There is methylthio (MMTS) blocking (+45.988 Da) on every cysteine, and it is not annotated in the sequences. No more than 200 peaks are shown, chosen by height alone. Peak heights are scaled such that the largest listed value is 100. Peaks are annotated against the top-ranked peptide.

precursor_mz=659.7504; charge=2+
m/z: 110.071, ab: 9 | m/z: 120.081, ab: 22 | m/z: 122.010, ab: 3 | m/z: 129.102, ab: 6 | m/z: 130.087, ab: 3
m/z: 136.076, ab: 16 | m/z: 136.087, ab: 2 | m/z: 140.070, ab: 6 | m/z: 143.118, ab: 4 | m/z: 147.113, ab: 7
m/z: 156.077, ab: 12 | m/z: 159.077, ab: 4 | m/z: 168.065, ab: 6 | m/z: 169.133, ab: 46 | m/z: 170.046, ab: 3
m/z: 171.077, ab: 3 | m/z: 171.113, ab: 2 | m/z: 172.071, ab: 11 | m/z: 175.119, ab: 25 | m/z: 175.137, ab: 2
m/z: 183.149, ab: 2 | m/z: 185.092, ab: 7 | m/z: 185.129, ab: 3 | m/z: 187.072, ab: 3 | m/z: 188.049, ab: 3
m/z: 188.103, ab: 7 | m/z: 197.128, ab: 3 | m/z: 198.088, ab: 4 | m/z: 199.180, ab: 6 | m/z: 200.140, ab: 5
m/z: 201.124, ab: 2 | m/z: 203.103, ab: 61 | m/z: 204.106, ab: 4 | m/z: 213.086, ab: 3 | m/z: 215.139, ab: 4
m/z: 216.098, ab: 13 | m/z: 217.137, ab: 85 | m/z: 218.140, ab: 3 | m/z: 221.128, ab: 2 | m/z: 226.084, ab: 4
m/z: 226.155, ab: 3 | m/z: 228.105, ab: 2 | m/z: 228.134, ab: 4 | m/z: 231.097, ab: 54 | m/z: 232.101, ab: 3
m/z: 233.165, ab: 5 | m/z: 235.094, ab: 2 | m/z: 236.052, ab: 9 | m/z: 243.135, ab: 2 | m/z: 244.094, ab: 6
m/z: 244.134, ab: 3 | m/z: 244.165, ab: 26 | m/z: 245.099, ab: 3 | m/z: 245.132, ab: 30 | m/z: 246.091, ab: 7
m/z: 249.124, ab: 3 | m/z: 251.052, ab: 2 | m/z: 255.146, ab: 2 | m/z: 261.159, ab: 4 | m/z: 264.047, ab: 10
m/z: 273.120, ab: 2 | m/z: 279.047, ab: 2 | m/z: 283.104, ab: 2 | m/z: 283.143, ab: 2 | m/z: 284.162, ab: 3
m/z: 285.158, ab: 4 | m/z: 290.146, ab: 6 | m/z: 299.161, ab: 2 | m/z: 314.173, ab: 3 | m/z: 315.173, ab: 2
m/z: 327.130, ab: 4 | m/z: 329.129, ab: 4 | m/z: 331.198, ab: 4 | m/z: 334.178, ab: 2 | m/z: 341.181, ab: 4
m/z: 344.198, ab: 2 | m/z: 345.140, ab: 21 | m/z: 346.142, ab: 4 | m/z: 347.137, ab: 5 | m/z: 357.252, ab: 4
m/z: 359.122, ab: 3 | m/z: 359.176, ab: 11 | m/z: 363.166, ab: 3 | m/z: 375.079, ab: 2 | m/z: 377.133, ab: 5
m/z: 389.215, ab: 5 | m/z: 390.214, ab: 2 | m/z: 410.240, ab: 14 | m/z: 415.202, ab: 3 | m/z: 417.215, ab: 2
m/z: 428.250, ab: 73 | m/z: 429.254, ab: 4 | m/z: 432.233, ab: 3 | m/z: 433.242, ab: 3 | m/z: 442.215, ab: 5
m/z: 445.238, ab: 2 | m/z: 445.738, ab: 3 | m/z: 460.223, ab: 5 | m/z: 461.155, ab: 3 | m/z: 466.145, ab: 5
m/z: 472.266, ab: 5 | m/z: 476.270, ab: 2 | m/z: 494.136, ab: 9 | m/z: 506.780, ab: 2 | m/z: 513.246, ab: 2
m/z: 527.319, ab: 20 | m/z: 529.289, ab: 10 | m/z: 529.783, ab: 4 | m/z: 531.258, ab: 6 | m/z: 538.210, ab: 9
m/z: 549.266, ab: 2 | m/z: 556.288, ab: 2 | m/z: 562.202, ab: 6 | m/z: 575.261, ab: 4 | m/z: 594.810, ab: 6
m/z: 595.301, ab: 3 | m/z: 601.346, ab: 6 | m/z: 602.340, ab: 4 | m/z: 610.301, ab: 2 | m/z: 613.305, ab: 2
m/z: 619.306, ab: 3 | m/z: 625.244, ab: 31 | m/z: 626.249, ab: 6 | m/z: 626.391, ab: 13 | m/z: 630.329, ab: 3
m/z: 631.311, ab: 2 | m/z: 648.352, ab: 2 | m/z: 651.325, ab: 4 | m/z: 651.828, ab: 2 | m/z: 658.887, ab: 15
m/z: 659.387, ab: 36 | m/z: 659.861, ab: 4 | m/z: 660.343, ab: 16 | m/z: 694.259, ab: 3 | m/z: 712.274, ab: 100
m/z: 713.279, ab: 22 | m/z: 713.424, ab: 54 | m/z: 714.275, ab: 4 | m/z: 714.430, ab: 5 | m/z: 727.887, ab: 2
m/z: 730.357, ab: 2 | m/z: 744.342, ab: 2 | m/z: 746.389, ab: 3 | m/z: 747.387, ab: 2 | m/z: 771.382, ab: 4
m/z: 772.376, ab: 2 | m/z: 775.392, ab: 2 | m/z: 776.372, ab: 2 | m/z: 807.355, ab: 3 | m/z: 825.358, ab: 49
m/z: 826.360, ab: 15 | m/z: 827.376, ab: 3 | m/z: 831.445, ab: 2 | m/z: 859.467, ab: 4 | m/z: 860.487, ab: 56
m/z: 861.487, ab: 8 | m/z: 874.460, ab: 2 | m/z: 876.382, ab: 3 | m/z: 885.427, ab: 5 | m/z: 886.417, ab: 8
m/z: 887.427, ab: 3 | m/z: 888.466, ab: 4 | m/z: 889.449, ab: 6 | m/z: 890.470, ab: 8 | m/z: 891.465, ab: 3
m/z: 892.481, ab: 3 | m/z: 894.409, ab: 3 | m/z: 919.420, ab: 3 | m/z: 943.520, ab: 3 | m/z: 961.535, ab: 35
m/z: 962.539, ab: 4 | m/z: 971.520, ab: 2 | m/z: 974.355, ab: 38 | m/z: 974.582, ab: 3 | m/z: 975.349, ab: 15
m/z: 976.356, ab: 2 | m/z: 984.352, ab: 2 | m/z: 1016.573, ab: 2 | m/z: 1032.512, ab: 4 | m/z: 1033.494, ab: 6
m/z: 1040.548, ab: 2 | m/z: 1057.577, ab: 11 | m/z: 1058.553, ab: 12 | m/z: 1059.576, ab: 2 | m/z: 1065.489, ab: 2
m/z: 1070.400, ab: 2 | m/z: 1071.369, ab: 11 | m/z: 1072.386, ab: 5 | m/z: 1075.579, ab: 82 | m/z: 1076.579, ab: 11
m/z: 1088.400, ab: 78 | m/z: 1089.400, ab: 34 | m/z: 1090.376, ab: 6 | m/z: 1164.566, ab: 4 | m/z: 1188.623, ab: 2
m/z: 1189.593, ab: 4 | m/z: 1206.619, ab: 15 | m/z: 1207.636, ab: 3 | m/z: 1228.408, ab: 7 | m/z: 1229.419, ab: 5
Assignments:
712.274 → y6
1088.400 → y9
203.103 → a2
231.097 → b2
825.358 → y7
974.355 → y8
1089.400 → y9+i
625.244 → y5
175.119 → y1
713.279 → y6+i
345.140 → b3
826.360 → y7+i
1071.369 → y9-NH3
494.136 → b4
538.210 → y4
626.249 → y5+i
290.146 → y2
377.133 → internal NCL
466.145 → a4
389.215 → y3
204.106 → a2+i
346.142 → b3+i
327.130 → b3-H2O
232.101 → b2+i
213.086 → b2-H2O
807.355 → y7-H2O
694.259 → b6
273.120 → y2-NH3
Likeliest peptide: TENCLSSCVDR [almost certain]
Modified residues: only the fixed ones; Molecular formula: C48H83N15O20S4; Monoisotopic mass: 1317.4822 Da; Backbone bonds with an ion: 9 of 10; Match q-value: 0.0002; From protein: Mitochondrial import inner membrane translocase subunit Tim8 B (Timm8b, P62078); Neutral mass: 1317.486 Da
Probable co-eluting peptide: IMNTFSVVPSPK, charge 2, m/z 660.36; its peaks: y1 147.113, y2 244.165, b2 245.132, y3 331.198, b3 359.176, y4 428.250, b4 460.223, y5 527.319, y6 626.391, y8 860.487, y9 961.535, y10 1075.579, y11 1206.619

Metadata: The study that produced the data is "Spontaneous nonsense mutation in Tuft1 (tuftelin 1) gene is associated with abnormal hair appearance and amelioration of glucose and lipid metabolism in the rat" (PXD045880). The sample was taken from Rattus norvegicus. Recorded for this sample: strain: BXH6 recombinant inbred; material: liver; genotype: wild type. The enzyme used for digestion was trypsin. Instrument: Orbitrap Exploris 480; fragmentation: HCD.